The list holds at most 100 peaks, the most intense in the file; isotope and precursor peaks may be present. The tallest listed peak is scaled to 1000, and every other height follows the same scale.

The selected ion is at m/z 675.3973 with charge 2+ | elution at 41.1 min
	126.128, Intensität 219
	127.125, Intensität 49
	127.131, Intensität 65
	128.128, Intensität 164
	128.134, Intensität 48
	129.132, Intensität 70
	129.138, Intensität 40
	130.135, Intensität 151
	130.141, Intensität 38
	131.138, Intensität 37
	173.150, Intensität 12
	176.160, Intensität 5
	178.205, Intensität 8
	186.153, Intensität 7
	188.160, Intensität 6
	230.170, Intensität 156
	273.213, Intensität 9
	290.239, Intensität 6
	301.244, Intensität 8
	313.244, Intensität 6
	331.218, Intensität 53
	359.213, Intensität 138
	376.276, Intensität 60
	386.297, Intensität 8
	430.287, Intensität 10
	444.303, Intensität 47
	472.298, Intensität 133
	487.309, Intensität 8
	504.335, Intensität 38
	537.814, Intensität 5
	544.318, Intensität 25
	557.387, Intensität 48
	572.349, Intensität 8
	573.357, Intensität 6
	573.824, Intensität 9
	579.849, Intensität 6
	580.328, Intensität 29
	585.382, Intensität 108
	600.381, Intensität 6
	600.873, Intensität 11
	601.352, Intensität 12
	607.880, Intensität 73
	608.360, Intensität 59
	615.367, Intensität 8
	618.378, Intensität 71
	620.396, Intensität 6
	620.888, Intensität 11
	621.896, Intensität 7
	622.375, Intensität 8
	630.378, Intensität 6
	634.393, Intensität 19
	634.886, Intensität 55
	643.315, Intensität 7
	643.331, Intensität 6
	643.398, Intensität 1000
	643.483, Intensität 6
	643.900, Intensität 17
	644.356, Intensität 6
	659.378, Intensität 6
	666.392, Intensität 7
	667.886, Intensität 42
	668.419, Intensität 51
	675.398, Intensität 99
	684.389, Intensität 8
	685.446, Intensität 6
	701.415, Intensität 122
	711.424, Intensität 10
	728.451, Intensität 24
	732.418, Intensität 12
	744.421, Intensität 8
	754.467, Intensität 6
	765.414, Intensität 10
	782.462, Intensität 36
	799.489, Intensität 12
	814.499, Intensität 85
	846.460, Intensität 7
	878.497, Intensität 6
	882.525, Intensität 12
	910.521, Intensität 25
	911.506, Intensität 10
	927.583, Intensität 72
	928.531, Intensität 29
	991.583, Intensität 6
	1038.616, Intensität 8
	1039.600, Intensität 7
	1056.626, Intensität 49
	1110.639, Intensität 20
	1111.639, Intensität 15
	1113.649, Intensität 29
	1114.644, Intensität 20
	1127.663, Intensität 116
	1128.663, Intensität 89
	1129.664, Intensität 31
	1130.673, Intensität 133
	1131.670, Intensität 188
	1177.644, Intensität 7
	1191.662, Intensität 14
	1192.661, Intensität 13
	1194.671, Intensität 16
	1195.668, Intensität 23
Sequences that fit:
* (+229.16)-ELLM(+15.99)NQK(+229.16)	very strong, 99%
Modified residues: a TMT 6/10/11-plex tag on the N-terminus, oxidation on M4 and a TMT 6/10/11-plex tag on K7
Elemental formula: C53[13C]8H106N12[15N]2O17S
Calculated monoisotopic mass: 1348.7790 Da
Cleavages seen: 6 of 6
Protein match: Protein FAM107B (Fam107b, Q3TGF2)
Position in protein: 36-42
Organism: Mus musculus
Residues the ladder does not order: none
What each peak is: 643.398 (parent-CH4SO 2+); 126.128 (reporter ion); 128.128 (reporter ion); 230.170 (intact tag); 130.135 (reporter ion); 359.213 (b1); 472.298 (b2); 701.415 (y4-CH4SO); 585.382 (b3); 675.398 (parent 2+); 814.499 (y5-CH4SO); 927.583 (y6-CH4SO); 618.378 (y3); 129.132 (reporter ion); 127.131 (reporter ion); 376.276 (y1); 331.218 (a1); 668.419 (b4-CH4SO); 127.125 (reporter ion); 557.387 (a3); 128.134 (reporter ion); 444.303 (a2); 129.138 (reporter ion); 504.335 (y2); 130.141 (reporter ion); 131.138 (reporter ion); 782.462 (b5-CH4SO); 910.521 (b6-CH4SO); 643.900 (parent-CH4SO 2+ iso1); 732.418 (b4); 601.352 (y3-NH3); 765.414 (y4); 487.309 (y2-NH3); 666.392 (parent-H2O 2+); 846.460 (b5); 991.583 (y6); 878.497 (y5)

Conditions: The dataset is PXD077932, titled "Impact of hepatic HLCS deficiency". Source organism: Mus musculus. The sample: run type: fraction series; material: liver; genotype: Hlcs floxed; time: 24 h fasted; tmt mix: eGFP-injected control and iCre-injected Hlcs liver knockout; fraction: 6. The peptides result from digestion with trypsin. Fragment spectra were generated by HCD and measured on Orbitrap Fusion Lumos.